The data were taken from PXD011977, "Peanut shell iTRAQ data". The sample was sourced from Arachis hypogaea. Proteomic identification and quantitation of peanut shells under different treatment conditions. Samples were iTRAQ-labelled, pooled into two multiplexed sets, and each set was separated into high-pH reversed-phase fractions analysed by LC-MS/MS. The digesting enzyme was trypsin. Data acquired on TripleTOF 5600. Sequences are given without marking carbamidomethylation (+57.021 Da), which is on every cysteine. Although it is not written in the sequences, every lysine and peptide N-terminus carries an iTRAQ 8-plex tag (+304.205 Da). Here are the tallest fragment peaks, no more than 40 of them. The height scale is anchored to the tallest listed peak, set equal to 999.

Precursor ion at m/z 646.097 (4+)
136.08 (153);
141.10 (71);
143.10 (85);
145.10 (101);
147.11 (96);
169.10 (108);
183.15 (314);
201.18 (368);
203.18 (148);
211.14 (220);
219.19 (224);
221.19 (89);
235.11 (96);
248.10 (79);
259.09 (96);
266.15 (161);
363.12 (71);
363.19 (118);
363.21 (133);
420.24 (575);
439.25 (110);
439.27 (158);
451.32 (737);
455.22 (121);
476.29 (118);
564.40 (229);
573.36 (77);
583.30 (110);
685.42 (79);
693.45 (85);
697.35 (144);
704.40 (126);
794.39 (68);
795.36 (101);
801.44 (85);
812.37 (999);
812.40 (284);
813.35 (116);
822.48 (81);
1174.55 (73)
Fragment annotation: b4 (812.37); y1 (451.32); b1 (420.24); int. PL-CO (183.15); y2 (564.40); int. PL (211.14); int. PPA (266.15); imm(Y) (136.08); b3 (697.35); y9++ (704.40); int. PPAPL (476.29); b2 (583.30); int. PA (169.10); int. EE (259.09); y3 (693.45); y4 (822.48); b8 (1174.55)
ID: DYNDPPPAPLIDFEELK
Reliability: high
Theoretical neutral mass: 2580.3573 Da; Share of listed intensity explained: 60%; Bond coverage: 9 of 16; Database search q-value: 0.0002